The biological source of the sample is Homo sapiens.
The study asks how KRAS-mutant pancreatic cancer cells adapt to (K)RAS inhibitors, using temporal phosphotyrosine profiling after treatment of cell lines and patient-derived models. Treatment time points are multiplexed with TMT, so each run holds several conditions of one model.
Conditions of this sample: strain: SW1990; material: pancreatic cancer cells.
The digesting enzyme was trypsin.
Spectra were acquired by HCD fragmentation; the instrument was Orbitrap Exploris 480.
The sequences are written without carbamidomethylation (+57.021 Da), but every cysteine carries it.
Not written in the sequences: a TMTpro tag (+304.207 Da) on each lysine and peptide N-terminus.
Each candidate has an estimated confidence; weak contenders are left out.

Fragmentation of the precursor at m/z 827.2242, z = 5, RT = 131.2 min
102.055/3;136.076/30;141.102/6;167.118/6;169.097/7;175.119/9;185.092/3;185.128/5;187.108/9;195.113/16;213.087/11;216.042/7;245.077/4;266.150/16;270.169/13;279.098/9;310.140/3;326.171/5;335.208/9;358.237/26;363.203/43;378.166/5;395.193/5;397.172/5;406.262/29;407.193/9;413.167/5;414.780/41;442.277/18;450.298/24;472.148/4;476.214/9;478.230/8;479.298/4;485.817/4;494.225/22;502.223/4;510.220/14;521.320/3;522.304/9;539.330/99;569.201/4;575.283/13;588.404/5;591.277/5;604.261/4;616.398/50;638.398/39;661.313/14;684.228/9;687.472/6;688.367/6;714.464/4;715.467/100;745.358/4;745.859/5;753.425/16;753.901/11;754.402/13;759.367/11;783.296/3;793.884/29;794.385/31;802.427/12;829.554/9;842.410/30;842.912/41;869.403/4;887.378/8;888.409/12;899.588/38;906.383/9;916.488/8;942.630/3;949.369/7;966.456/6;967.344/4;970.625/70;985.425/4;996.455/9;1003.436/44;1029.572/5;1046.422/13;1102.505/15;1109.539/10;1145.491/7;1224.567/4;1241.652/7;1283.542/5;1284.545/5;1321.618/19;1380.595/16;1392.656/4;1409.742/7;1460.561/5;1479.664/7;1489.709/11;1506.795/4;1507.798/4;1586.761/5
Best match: TPLVLAAPPPDSPPAEDVYDVPPPAPDLY(ph)DVPPGLR
Probability correct: 0.99
Monoisotopic mass: 4131.0818 Da
Bonds covered: 18 of 35
Measured neutral mass: 4131.085 Da
Residues whose order the peaks leave open: P2-L3, L5-A6, P8-V21, P33-L35
Peak annotations: 102.055 immonium E, 136.076 immonium Y, 141.102 internal-AP-CO, 167.118 internal-PP-CO, 169.097 internal-AP, 175.119 y(1), 185.092 internal-SP, 185.128 internal-LA, 195.113 internal-PP, 213.087 internal-PD, 216.042 immonium Y(ph), 245.077 internal-ED, 266.150 internal-APP, 270.169 y(5) 2+, 279.098 internal-YD, 310.140 internal-PPD, 326.171 internal-PDL, 363.203 internal-APPP, 378.166 internal-DVY, 395.193 internal-PPAE, 397.172 internal-PPDS, 406.262 b(1), 407.193 internal-PPPD, 413.167 internal-PAED, 442.277 y(4), 472.148 internal-DLY(ph), 478.230 internal-PPAPD, 494.225 internal-PPPDS, 510.220 internal-PPAED, 522.304 y(5)-NH3, 539.330 y(5), 569.201 internal-PDLY(ph), 575.283 internal-PPPAPD, 588.404 a(3), 591.277 internal-PPPDSP, 616.398 b(3), 638.398 y(6), 661.313 y(11) 2+, 684.228 internal-PDLY(ph)D, 687.472 a(4), 715.467 b(4), 745.358 y(13) 2+, 745.859 y(13) 2+ iso1, 753.425 y(7), 783.296 internal-PDLY(ph)DV, 793.884 y(14) 2+, 794.385 y(14) 2+ iso1, 842.410 y(15) 2+, 842.912 y(15) 2+ iso1, 899.588 b(6), 942.630 a(7), 970.625 b(7), 996.455 y(8), 1109.539 y(9), 1224.567 y(10), 1321.618 y(11), 1392.656 y(12), 1489.709 y(13), 1586.761 y(14)